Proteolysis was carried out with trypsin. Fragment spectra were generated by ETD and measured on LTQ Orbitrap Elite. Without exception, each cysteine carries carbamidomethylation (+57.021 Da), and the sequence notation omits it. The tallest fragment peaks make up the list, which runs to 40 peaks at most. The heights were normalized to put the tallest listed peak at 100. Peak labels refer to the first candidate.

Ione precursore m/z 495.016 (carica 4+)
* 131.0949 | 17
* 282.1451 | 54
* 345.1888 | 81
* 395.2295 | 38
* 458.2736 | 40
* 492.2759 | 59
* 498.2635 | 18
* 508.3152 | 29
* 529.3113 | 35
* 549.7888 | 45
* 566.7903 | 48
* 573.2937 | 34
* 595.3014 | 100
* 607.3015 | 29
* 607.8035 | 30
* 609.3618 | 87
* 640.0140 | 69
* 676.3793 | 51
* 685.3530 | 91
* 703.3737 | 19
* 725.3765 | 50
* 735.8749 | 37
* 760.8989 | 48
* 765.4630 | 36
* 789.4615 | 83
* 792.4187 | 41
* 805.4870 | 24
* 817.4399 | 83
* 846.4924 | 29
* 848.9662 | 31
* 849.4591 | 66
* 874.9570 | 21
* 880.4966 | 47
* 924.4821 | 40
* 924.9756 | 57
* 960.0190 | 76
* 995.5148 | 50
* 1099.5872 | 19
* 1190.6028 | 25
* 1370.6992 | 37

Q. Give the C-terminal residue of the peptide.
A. It is lysine (K).

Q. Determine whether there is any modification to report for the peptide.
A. No, none to report.

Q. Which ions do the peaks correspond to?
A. y_7 = 805.4870 | z_1 +K = 131.0949 | z_3 +DV = 345.1888 | z_4 +L = 458.2736 | z_5 +A = 529.3113 | z_6 +F = 676.3793 | z_7 +L = 789.4615 | z_8 +G = 846.4924 | z_9(2+) +H = 492.2759 | z_10(2+) +D = 549.7888 | z_11(2+) +D = 607.3015 | z_12(2+) +R = 685.3530 | z_13(2+) +T = 735.8749 | z_14(2+) +L = 792.4187 | z_15(2+) +L = 848.9662 | c_2 +TY = 282.1451 | c_3 +L = 395.2295 | c_4 +L = 508.3152 | c_5 +T = 609.3618 | c_6 +R = 765.4630 | c_7 +D = 880.4966 | c_8 +D = 995.5148 | c_8(2+) = 498.2635 | c_9(2+) +H = 566.7903 | c_10(2+) +G = 595.3014 | c_12(2+) +LF = 725.3765 | c_13(2+) +A = 760.8989 | c_14(2+) +L = 817.4399 | c_15(2+) +D = 874.9570 | c_16(2+) +V = 924.4821 | z_12+H = 1370.6992 | z_11(2+)+i = 607.8035 | c_16(2+)+i = 924.9756

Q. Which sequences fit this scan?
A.
  TYLLTRDDHGLFALDVK (near certain)

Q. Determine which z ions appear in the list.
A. z1, z3, z4, z5, z6, z7, z8, z9, z10, z11, z12, z13, z14 and z15.

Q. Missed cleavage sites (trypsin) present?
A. The peptide has 1, after R6.

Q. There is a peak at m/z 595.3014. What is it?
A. You are looking at c_10(2+) at m/z 595.3014, which corresponds to the first 10 residues (TYLLTRDDHG), charge 2+.